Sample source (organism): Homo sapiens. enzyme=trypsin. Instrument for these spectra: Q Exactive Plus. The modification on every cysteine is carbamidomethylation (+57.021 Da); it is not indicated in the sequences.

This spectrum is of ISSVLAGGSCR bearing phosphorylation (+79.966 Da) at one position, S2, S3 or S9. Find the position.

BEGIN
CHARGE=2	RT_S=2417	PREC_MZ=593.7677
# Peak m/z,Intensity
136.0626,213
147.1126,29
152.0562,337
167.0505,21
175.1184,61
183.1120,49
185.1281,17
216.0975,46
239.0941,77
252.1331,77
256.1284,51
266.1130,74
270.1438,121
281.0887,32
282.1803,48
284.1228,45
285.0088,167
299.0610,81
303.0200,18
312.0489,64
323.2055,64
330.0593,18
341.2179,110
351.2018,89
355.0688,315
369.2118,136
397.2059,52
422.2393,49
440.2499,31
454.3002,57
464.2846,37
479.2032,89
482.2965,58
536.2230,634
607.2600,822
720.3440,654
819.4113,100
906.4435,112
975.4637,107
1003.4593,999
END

The peptide is IS[Phospho]SVLAGGSCR; the site is S2. Supporting ion data: b2 at 281.0887 and y9 at 906.4435. Fit: S2, not S3. Compatible with y5 at 536.2230, y6 at 607.2600 and y7 at 720.3440: S2. Not compatible: S9.

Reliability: secure
Identified fragments: y1 at 175.1184; b2-H3PO4 at 183.1120; int(LA) at 185.1281; b3-H3PO4 at 270.1438; b2 at 281.0887; int(VLAG) at 341.2179; b4-H3PO4 at 369.2118; y4 at 479.2032; b5-H3PO4 at 482.2965; y5 at 536.2230; y6 at 607.2600; y7 at 720.3440; y8 at 819.4113; y9 at 906.4435; y10-H3PO4 at 975.4637